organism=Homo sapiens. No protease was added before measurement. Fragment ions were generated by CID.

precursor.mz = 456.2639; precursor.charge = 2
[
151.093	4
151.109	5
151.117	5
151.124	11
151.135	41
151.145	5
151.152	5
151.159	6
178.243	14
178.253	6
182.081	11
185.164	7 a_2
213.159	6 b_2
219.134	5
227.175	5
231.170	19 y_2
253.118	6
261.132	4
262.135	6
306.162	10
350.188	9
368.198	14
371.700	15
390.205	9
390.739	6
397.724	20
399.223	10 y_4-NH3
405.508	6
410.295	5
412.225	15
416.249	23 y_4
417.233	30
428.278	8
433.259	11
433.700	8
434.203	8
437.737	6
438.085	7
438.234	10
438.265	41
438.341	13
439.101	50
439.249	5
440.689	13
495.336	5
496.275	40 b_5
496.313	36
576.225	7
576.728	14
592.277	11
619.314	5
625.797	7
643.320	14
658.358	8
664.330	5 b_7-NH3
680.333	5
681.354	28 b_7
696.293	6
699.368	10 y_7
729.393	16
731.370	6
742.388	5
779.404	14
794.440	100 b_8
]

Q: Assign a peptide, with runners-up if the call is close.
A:
- VLGPEGQLV (prob. 98%)